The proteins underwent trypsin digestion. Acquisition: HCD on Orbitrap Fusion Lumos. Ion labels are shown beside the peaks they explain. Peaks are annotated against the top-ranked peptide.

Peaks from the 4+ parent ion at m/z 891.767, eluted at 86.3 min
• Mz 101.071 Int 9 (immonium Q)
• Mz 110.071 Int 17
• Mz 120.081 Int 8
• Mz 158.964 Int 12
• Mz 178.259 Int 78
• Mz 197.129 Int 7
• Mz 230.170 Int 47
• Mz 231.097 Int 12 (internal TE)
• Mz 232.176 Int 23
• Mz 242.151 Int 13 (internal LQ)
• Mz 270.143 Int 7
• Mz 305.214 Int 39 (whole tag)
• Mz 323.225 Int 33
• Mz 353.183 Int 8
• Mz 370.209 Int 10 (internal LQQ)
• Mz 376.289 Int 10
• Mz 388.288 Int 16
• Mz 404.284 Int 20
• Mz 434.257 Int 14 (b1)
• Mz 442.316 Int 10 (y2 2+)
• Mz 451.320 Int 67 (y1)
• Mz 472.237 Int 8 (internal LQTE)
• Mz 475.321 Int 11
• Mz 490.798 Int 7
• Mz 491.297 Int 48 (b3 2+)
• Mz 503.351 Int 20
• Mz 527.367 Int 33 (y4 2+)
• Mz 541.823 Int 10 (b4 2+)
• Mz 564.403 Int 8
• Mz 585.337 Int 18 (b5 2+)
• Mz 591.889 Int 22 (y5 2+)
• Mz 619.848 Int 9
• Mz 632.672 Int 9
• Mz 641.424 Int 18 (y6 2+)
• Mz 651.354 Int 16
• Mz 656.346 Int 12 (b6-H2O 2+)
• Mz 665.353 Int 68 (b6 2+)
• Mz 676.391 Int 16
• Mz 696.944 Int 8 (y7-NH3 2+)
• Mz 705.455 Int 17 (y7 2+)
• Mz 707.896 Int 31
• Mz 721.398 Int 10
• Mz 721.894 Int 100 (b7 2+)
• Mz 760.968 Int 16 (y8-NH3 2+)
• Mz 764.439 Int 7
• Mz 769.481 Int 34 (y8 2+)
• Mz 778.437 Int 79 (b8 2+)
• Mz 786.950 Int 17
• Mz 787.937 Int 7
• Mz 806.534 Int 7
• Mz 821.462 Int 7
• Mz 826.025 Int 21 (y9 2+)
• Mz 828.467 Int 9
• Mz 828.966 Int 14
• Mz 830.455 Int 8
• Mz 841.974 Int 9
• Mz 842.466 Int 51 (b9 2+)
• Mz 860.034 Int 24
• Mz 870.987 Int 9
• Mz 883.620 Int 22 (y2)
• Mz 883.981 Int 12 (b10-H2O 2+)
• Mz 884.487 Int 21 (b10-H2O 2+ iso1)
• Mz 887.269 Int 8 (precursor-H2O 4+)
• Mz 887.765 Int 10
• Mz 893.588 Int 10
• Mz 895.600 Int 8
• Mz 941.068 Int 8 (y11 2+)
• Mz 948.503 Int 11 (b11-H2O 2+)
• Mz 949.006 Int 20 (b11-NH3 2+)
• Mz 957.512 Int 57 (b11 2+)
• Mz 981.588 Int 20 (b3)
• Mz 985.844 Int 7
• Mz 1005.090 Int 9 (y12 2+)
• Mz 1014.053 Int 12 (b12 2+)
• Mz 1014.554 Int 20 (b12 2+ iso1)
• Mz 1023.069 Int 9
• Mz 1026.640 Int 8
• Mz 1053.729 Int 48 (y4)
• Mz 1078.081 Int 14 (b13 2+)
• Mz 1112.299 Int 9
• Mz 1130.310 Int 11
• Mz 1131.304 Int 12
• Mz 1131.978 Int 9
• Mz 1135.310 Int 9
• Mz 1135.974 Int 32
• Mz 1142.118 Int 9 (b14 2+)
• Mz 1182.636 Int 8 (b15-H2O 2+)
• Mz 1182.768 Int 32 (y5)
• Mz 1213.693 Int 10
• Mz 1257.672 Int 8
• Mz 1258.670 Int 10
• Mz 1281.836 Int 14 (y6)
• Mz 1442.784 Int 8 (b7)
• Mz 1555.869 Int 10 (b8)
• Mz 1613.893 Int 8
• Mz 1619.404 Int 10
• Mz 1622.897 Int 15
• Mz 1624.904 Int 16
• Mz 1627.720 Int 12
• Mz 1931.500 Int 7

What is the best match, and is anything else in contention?
[+304.2071]-EK[+304.2071]DTSC[+57.0215]LLQTELQQVEGLK[+304.2071]K[+304.2071], 0.99

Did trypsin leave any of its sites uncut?
2 altogether: after K2 and K19.

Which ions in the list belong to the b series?
b1, b3, b4, b5, b6, b7, b8, b9, b11, b12, b13 and b14.

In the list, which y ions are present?
y1, y2, y4, y5, y6, y7, y8, y9, y11 and y12.

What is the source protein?
RUN and FYVE domain-containing protein 1 (Rufy1, Q8BIJ7), residues 572 to 591.